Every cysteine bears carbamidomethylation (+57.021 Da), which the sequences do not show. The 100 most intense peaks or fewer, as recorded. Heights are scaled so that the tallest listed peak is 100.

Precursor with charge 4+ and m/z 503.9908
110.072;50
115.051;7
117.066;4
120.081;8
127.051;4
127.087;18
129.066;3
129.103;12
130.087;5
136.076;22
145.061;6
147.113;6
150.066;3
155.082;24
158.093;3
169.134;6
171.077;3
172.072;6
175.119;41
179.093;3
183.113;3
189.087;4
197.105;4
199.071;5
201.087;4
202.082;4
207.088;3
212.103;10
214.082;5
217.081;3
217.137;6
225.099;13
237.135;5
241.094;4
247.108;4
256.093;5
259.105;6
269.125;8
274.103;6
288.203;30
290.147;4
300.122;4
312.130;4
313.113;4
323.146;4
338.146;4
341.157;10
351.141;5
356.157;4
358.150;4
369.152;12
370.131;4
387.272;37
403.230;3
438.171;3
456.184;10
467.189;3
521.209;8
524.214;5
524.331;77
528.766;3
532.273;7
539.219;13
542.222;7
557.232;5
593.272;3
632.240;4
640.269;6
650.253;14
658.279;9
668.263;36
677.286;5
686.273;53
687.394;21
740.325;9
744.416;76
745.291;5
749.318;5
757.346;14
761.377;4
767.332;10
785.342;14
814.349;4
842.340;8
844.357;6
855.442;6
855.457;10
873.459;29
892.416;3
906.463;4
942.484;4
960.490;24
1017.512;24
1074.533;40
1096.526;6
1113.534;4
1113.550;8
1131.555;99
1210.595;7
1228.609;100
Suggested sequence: GSSHSTEVPGGGSEGYHVLR
Match probability: 99%
Chemical formula: C84H129N27O31 | Residues the ladder does not order: G1-S2, S3-H4
Peak identities: 110.072 -> Imm-H, 115.051 -> int(GG), 117.066 -> a2, 127.051 -> b2-H2O, 127.087 -> int(PG-CO), 136.076 -> Imm-Y, 145.061 -> b2, 155.082 -> int(PG), 158.093 -> y1-NH3, 171.077 -> int(ST-H2O), 172.072 -> int(GGG), 175.119 -> y1, 189.087 -> int(ST), 197.105 -> int(SH-CO), 199.071 -> int(SE-H2O), 202.082 -> int(GGS), 207.088 -> int(SH-H2O), 212.103 -> int(PGG), 214.082 -> b3-H2O, 217.081 -> int(SE), 225.099 -> int(SH), 237.135 -> int(HV), 256.093 -> int(GSE-H2O), 259.105 -> int(GGGS), 269.125 -> int(PGGG), 274.103 -> int(GSE), 288.203 -> y2, 312.130 -> int(SSH), 341.157 -> a4, 351.141 -> b4-H2O, 356.157 -> int(PGGGS), 358.150 -> int(GYH), 369.152 -> b4, 387.272 -> y3, 438.171 -> b5-H2O, 456.184 -> b5, 524.331 -> y4, 528.766 -> y10-H2O++, 539.219 -> b6-H2O, 557.232 -> b6, 658.279 -> a7, 668.263 -> b7-H2O, 686.273 -> b7, 687.394 -> y5, 744.416 -> y6, 757.346 -> a8, 767.332 -> b8-H2O, 785.342 -> b8, 855.442 -> y7-H2O, 873.459 -> y7, 942.484 -> y8-H2O, 960.490 -> y8, 1017.512 -> y9, 1074.533 -> y10, 1113.550 -> y11-H2O, 1131.555 -> y11, 1210.595 -> y12-H2O, 1228.609 -> y12

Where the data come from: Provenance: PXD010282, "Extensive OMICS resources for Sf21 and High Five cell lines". The study's record names Spodoptera frugiperda and Trichoplusia ni. The sample: strain: Sf21; material: cells; extract: tryptic peptides, high pH reversed-phase prefractionated; method: MaxQuant Andromeda peak list, HCD FTMS. Protein cleavage by trypsin. Processing: isotope clusters collapsed and converted to charge 1; other peaks left as measured.